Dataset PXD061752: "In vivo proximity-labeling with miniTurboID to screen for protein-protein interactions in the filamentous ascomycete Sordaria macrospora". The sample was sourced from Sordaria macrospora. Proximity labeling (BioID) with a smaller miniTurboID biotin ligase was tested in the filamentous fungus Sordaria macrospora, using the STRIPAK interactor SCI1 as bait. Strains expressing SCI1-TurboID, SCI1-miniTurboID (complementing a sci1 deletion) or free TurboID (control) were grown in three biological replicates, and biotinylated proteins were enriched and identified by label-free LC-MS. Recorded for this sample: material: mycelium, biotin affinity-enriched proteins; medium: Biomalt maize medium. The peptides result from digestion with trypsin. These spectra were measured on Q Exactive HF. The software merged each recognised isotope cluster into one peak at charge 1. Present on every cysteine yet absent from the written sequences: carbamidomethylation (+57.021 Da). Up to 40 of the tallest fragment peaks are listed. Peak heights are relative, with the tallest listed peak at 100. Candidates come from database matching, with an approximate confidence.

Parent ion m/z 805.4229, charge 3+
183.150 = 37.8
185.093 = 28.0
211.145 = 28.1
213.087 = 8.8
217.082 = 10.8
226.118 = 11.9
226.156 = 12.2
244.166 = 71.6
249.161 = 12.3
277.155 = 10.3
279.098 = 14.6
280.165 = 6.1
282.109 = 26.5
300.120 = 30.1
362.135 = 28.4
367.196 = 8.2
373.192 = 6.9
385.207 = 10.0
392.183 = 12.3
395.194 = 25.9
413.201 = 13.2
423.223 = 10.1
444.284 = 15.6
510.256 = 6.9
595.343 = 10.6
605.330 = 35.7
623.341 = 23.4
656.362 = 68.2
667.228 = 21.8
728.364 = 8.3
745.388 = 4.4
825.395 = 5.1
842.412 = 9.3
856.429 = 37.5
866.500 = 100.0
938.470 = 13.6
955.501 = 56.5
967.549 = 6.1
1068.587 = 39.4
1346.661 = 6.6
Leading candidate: IPQFNQQVLYDTTPLPDSIPK (0.99)
Chemical formula: C111H172N26O34
Calculated mass: 2413.2529 Da
Error: -2.5 ppm
Intensity explained: 80%
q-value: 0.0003
Protein: NADH-ubiquinone oxidoreductase (SMACR_05997, A0A8S8ZY97)
Residues: 5-25
Organism: Sordaria macrospora
Measured neutral mass: 2413.247 Da
Ions assigned:
183.150 = 37.8 = a2
185.093 = 28.0 = internal-PD-CO
211.145 = 28.1 = b2
213.087 = 8.8 = internal-PD
217.082 = 10.8 = internal-DT
226.118 = 11.9 = internal-PQ
226.156 = 12.2 = y2-H2O
244.166 = 71.6 = y2
249.161 = 12.3 = internal-LY-CO
277.155 = 10.3 = internal-LY
279.098 = 14.6 = internal-YD
280.165 = 6.1 = ?
282.109 = 26.5 = internal-PDS-H2O
300.120 = 30.1 = internal-PDS
362.135 = 28.4 = ?
367.196 = 8.2 = ?
373.192 = 6.9 = ?
385.207 = 10.0 = ?
392.183 = 12.3 = internal-LYD
395.194 = 25.9 = ?
413.201 = 13.2 = internal-LPDS
423.223 = 10.1 = internal-PLPD
444.284 = 15.6 = y4
510.256 = 6.9 = internal-PLPDS
595.343 = 10.6 = ?
605.330 = 35.7 = ?
623.341 = 23.4 = internal-PLPDSI
656.362 = 68.2 = y6
667.228 = 21.8 = ?
728.364 = 8.3 = ?
745.388 = 4.4 = ?
825.395 = 5.1 = ?
842.412 = 9.3 = ?
856.429 = 37.5 = b7
866.500 = 100.0 = y8
938.470 = 13.6 = b8-NH3
955.501 = 56.5 = b8
967.549 = 6.1 = y9
1068.587 = 39.4 = b9
1346.661 = 6.6 = b11